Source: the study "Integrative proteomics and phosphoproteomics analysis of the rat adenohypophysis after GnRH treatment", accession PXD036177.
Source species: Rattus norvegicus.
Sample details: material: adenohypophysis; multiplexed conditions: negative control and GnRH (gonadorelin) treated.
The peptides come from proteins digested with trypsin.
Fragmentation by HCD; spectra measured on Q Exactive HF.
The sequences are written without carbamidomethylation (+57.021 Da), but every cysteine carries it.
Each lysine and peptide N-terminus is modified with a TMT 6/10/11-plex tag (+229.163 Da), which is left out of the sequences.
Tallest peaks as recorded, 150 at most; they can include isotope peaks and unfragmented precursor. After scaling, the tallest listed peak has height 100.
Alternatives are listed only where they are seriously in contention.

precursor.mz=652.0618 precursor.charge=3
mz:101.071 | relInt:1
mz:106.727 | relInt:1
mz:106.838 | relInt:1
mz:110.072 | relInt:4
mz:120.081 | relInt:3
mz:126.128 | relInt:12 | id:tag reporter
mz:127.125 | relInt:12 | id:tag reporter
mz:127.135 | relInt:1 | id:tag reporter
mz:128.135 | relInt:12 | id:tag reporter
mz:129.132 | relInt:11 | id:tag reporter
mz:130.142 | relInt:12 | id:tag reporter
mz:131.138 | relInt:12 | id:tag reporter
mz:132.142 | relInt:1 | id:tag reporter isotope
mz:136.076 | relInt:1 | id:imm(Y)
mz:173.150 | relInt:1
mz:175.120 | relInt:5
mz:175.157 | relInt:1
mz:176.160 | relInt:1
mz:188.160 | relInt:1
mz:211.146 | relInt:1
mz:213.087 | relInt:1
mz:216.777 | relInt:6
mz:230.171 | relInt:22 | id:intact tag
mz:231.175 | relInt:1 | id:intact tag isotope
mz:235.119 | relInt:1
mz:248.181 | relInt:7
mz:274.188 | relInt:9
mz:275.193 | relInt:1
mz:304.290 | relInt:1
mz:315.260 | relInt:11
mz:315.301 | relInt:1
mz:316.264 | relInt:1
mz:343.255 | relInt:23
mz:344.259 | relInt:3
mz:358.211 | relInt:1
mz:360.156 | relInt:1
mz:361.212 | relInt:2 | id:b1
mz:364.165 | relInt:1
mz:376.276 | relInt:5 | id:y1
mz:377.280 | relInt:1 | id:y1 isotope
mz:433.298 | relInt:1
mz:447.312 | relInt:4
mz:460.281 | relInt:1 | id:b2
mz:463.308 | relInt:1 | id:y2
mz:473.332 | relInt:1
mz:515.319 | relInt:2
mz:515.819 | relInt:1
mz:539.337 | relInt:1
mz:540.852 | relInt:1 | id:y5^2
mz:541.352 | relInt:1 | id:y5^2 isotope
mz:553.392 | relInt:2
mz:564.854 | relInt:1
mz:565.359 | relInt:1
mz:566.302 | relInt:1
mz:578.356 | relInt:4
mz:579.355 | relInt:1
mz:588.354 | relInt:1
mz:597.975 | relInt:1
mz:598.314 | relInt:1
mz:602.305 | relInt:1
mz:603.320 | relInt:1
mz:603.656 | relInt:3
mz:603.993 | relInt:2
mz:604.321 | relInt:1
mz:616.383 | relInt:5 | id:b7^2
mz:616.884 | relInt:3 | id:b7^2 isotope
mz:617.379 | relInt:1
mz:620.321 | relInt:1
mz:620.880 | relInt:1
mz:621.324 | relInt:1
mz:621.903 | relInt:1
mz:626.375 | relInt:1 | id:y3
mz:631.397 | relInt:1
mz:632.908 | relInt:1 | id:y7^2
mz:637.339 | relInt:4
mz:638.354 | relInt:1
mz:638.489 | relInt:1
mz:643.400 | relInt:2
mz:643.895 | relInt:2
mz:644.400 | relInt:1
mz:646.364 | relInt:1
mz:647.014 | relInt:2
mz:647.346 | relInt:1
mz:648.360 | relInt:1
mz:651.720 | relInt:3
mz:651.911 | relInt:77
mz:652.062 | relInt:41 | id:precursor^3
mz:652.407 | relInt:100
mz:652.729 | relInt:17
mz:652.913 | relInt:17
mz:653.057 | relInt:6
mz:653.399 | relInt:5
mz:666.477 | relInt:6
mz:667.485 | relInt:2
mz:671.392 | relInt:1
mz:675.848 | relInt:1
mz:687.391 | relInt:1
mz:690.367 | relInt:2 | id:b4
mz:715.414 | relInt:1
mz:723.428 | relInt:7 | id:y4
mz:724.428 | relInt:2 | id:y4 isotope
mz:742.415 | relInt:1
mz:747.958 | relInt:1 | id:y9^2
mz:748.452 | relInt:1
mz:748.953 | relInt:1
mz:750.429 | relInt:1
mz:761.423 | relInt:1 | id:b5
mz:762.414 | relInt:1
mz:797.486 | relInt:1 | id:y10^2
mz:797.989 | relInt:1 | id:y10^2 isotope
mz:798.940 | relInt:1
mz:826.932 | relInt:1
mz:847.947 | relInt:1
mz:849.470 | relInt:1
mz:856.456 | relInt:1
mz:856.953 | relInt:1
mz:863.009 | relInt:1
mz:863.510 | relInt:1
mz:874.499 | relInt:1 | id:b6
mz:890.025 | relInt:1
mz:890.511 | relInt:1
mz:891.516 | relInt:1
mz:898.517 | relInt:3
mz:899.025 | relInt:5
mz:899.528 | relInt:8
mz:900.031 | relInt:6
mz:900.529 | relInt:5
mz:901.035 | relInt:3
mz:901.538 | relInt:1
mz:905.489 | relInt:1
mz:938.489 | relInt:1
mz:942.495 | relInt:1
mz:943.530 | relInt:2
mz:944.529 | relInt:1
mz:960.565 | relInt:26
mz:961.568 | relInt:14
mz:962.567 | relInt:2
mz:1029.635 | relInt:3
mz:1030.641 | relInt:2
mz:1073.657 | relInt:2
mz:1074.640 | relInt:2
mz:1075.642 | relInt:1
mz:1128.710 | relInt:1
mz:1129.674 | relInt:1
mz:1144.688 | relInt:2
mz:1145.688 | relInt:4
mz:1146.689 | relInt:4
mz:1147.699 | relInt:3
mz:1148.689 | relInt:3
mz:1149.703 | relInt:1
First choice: MVTEALKPYSK
Estimated confidence: 90%
Modifications: only the fixed ones; Formula: C81[13C]12H155N16[15N]3O23S; From protein: Glucose-6-phosphate isomerase (Gpi, Q6P6V0); Precursor neutral mass: 1953.164 Da; Cleavage: one end was not made by the enzyme